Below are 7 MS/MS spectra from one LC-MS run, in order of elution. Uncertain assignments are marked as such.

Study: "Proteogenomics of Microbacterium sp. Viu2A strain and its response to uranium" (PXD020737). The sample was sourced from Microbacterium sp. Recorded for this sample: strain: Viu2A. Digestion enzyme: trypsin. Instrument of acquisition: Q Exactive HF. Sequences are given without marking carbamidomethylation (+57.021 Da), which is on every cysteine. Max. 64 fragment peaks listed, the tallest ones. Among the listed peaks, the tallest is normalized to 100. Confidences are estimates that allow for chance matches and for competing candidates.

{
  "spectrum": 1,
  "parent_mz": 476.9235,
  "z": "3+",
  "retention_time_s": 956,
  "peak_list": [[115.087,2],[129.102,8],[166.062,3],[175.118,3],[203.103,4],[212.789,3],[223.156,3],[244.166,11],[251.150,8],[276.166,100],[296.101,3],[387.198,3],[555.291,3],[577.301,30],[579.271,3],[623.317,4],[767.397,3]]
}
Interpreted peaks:
y1 +R 175.12
y2 +T 276.17
y5 +TSD 579.27
b3 +TER 387.20
b10^2 577.30
a2 203.10
Top candidate: TERPRPLTSDTR (high, 90%)
Modifications: none | Monoisotopic mass: 1427.7481 Da | Precursor error: +0.4 ppm | Explained intensity: 74% | Bonds covered: 4 of 11 | Residues whose order the peaks leave open: T1-R3, P4-L7, T8-D10

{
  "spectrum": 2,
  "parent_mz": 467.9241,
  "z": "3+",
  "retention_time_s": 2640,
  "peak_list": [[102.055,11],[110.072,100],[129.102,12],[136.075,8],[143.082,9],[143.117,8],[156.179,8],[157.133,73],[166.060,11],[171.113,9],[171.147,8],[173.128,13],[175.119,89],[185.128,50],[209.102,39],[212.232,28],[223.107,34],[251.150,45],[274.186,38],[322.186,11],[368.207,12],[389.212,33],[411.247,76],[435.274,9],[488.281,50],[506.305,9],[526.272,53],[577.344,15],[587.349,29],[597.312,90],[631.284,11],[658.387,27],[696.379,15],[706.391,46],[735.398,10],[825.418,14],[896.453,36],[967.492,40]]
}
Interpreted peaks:
y1 +R 175.12
y2 +V 274.19
y3 +H 411.25
y4 +D 526.27
y5 +A 597.31
y6 +V 696.38
y7 +E 825.42
y8 +A 896.45
y9 +A 967.49
b2 +AL 185.13
b4 +LH 435.27
b5 +A 506.31
b6 +A 577.34
b7 +E 706.39
a2 157.13
int(AA) 143.08
int(VA-CO) 143.12
int(VA) 171.11
int(HA) 209.10
int(LH) 251.15
int(LHA) 322.19
Imm-E 102.06
Imm-H 110.07
Top candidate: ALLHAAEVADHVR (very high, 99%)
Modifications: none | Monoisotopic mass: 1400.7524 Da | Precursor error: -1.4 ppm | Explained intensity: 75% | Bonds covered: 10 of 12 | Residues whose order the peaks leave open: A1-L2, L3-H4

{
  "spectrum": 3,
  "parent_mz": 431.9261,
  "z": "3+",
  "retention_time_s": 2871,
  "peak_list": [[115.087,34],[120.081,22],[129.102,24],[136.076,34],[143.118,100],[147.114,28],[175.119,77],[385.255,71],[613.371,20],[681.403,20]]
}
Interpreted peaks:
y1 +R 175.12
y3 +PL 385.26
y5 +VE 613.37
b7 681.40
a2 143.12
Top candidate: GIARPSVVEPLR (high, 90%)
Modifications: none | Monoisotopic mass: 1292.7565 Da | Precursor error: +0.0 ppm | Explained intensity: 67% | Bonds covered: 3 of 11 | Residues whose order the peaks leave open: G1-V7, V8-E9, P10-L11

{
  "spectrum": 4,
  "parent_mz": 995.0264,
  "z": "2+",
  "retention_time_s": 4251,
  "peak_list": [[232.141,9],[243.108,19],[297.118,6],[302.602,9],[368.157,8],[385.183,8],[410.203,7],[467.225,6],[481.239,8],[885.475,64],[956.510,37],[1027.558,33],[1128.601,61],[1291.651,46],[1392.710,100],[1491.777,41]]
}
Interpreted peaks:
y2 +GR 232.14
y9 885.48
y10 +A 956.51
y11 +A 1027.56
y12 +T 1128.60
y13 +Y 1291.65
y14 +T 1392.71
y15 +V 1491.78
b5-NH3 410.20
b6-NH3 481.24
int(ANG) 243.11
Top candidate: IAANGAVTYTAAPAALTAEGR (high, 90%)
Modifications: none | Monoisotopic mass: 1988.0327 Da | Precursor error: +2.8 ppm | Explained intensity: 92% | Bonds covered: 8 of 20 | Residues whose order the peaks leave open: I1-A6, P13-E19, G20-R21

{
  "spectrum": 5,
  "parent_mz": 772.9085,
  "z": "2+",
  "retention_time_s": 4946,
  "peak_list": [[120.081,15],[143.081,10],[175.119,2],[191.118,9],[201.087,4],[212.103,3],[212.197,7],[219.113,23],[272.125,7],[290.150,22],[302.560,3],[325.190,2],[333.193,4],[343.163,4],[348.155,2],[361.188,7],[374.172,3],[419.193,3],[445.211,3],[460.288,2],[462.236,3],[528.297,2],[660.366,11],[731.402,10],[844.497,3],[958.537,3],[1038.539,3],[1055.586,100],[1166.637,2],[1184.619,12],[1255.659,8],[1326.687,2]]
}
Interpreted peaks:
y1 +R 175.12
y4 +LAT 460.29
y6 +AE 660.37
y7 +A 731.40
y8 +L 844.50
y9 +N 958.54
y10 +P 1055.59
y10^2 528.30
y11 +E 1184.62
y12 +A 1255.66
y13 +A 1326.69
b2 +FA 219.11
b3 +A 290.15
b4 +A 361.19
a2 191.12
a4 333.19
int(AA) 143.08
int(AE) 201.09
int(PN) 212.10
int(AAE) 272.13
int(PNL) 325.19
int(AAAE) 343.16
Imm-F 120.08
Top candidate: FAAAEPNLAAELATR (very high, 99%)
Modifications: none | Monoisotopic mass: 1543.7995 Da | Precursor error: +1.9 ppm | Explained intensity: 90% | Bonds covered: 10 of 14 | Residues whose order the peaks leave open: F1-A2, A10-E11, L12-T14

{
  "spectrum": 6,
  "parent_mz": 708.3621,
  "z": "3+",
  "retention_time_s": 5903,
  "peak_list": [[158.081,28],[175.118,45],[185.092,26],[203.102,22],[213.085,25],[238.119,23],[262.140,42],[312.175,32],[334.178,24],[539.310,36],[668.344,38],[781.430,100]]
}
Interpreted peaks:
y1 +R 175.12
y2 +H 312.18
y4 +NL 539.31
y5 +E 668.34
y6 +L 781.43
b2-H2O 213.09
a2 203.10
Top candidate: ETADEDLLRDALLENLHR (high, 90%)
Modifications: none | Monoisotopic mass: 2122.0655 Da | Precursor error: -0.5 ppm | Explained intensity: 67% | Bonds covered: 5 of 17 | Residues whose order the peaks leave open: E1-L12, N15-L16

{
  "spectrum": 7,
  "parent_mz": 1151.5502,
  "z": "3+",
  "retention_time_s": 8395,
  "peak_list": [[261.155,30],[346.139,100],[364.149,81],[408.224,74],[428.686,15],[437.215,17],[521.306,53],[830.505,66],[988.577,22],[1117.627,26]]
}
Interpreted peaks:
y3 +GGK 261.16
y4 +F 408.22
y5 +I 521.31
y8 +PLV 830.51
y10 +GT 988.58
y11 +E 1117.63
b3 +DFT 364.15
b3-H2O 346.14
int(PGGPQ) 437.22
Top candidate: DFTLPGGPQSYIYDASM[+15.9949]NYQAEGTPLVIFGGK (low, 60%)